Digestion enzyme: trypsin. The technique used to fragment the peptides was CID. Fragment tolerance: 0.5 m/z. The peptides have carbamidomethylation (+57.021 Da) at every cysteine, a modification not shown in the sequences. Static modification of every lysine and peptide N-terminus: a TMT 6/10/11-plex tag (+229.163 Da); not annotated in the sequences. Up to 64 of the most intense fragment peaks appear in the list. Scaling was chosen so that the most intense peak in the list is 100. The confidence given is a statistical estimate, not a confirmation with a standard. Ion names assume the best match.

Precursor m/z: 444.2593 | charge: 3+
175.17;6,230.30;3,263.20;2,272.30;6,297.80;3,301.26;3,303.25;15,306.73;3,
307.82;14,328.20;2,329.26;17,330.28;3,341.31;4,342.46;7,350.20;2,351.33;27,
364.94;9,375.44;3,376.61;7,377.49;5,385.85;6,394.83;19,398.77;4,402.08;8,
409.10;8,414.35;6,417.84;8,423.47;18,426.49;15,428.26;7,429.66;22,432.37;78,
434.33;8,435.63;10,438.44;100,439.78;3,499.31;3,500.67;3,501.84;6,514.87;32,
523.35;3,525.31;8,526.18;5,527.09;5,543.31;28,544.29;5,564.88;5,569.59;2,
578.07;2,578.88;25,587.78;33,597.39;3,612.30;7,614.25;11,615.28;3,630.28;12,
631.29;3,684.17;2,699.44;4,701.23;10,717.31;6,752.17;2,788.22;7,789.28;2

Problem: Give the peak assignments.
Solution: 175.17 (y1 +R) | 303.25 (y2 +Q) | 717.31 (y5 +EER) | 788.22 (y6 +A) | 394.83 (y6++) | 543.31 (b3 +LLS) | 614.25 (b4 +A) | 307.82 (b4++) | 514.87 (b7++ +EER) | 578.88 (b8++ +Q) | 525.31 (b3-H2O) | 544.29 (b3 isotope) | 615.28 (b4 isotope) | 789.28 (y6 isotope)

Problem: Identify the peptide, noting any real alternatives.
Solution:
- LLSAEERQR [secure, 98%]

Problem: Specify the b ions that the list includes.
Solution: b3, b4, b7 and b8.